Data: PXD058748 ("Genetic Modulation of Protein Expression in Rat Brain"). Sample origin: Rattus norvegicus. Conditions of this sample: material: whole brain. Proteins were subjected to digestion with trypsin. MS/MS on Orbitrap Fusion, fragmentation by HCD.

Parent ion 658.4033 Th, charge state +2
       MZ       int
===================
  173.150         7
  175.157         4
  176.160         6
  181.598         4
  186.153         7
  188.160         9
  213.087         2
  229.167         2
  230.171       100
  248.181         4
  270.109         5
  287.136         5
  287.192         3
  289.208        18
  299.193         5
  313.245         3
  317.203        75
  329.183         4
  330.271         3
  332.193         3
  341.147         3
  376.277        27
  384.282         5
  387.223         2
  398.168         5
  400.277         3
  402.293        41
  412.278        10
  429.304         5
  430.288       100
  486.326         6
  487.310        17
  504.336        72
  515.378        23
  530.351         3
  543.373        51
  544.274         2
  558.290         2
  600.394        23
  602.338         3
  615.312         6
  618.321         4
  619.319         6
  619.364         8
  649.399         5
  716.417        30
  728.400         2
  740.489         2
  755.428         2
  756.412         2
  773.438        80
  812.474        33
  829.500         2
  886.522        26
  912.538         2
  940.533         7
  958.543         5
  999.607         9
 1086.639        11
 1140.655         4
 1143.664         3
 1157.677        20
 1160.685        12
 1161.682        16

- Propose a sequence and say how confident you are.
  {"(+229.16)-SLIGPDQK(+229.16)": "99%"}

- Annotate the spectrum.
  376.28: y1, 504.34: y2, 619.36: y3, 716.42: y4, 773.44: y5, 387.22: y5^2+, 886.52: y6, 999.61: y7, 317.20: b1, 430.29: b2, 543.37: b3, 600.39: b4, 812.47: b6, 940.53: b7, 486.33: y2-H2O, 487.31: y2-NH3, 602.34: y3-NH3, 755.43: y5-H2O, 756.41: y5-NH3, 412.28: b2-H2O, 289.21: a1, 402.29: a2, 515.38: a3, 912.54: a7, 649.40: p-H2O^2+, 213.09: internal PD, 270.11: internal GPD, 341.15: internal PDQ, 398.17: internal GPDQ, 230.17: tag ion